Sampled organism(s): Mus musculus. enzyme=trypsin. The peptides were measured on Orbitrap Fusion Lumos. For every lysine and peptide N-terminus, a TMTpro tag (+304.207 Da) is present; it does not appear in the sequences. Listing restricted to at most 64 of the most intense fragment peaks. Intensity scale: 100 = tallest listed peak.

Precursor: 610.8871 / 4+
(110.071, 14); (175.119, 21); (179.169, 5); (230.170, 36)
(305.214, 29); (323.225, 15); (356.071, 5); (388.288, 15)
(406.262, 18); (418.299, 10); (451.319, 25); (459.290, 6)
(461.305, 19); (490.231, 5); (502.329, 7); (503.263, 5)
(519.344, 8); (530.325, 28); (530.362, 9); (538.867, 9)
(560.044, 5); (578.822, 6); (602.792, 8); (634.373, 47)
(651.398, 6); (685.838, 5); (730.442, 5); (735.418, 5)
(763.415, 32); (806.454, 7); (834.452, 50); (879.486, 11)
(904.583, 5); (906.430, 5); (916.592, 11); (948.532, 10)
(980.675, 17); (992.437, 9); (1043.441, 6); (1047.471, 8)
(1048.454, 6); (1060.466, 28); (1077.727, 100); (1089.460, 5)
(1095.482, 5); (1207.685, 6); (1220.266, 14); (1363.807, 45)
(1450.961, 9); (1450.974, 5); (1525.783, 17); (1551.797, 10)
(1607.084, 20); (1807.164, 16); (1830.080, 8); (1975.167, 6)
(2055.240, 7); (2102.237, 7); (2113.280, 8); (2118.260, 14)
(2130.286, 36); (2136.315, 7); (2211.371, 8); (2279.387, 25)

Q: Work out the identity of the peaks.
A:
451.319 y1
980.675 y3
1077.727 y4
1607.084 y6
560.044 y7+++
1807.164 y8
406.262 b1
519.344 b2
634.373 b3
763.415 b4
834.452 b5
1363.807 b7
735.418 a4
806.454 a5
730.442 int. EAPK
305.214 tag ion

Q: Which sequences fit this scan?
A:
1. TLDEAPKPPKK (prob. 99%)

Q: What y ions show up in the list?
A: y1, y3, y4, y6, y7 and y8.